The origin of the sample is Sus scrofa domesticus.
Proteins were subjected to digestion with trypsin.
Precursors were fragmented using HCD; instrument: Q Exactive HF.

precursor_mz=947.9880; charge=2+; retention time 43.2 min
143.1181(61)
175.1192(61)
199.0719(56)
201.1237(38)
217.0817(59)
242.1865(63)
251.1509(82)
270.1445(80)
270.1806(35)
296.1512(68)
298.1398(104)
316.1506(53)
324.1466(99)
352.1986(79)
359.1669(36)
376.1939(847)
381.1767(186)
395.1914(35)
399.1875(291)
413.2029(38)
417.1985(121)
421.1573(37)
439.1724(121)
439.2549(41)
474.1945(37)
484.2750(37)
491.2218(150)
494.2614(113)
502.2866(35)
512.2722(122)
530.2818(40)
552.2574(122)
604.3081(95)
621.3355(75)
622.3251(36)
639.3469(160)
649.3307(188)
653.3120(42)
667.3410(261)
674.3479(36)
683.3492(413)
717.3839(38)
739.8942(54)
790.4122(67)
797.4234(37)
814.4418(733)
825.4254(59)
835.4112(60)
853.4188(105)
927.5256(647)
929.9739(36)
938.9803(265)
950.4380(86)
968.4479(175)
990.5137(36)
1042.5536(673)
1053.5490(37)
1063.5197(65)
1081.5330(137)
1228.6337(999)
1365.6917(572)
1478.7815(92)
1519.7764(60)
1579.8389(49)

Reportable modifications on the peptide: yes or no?
Modifications to report: none.

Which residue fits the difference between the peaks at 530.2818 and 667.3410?
The separation is 137.0592, consistent with histidine (H) at residue mass 137.0589.

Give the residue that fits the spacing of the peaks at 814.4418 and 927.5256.
That is a gap of 113.0838, so it matches leucine or isoleucine (L/I) (residue mass 113.0841).

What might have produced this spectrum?
ESVTLHWDLPLIDGGSR
Certainty: 99%

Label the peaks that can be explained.
175.1192 is y1, 376.1939 is y4, 491.2218 is y5, 604.3081 is y6, 717.3839 is y7, 814.4418 is y8, 927.5256 is y9, 1042.5536 is y10, 1228.6337 is y11, 1365.6917 is y12, 683.3492 is y12++, 1478.7815 is y13, 739.8942 is y13++, 790.4122 is y14++, 217.0817 is b2, 316.1506 is b3, 417.1985 is b4, 530.2818 is b5, 667.3410 is b6, 853.4188 is b7, 968.4479 is b8, 1081.5330 is b9, 1519.7764 is b13, 359.1669 is y4-NH3, 474.1945 is y5-NH3, 797.4234 is y8-NH3, 674.3479 is y12-H2O++, 199.0719 is b2-H2O, 298.1398 is b3-H2O, 399.1875 is b4-H2O, 512.2722 is b5-H2O, 649.3307 is b6-H2O, 835.4112 is b7-H2O, 950.4380 is b8-H2O, 1063.5197 is b9-H2O, 502.2866 is a5, 639.3469 is a6, 825.4254 is a7, 938.9803 is precursor-H2O++, 201.1237 is int(VT), 251.1509 is int(LH), 296.1512 is int(HW-CO), 324.1466 is int(HW), 352.1986 is int(TLH), 439.1724 is int(HWD), 439.2549 is int(DLPL), 552.2574 is int(LHWD)

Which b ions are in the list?
b2, b3, b4, b5, b6, b7, b8, b9 and b13.

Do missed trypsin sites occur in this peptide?
No missed cleavages.

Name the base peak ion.
The signal at m/z 1228.6337 corresponds to y11, namely the last 11 residues (WDLPLIDGGSR), charge 1+.

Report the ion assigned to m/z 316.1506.
m/z 316.1506 is b3: the first 3 residues (ESV), charge 1+.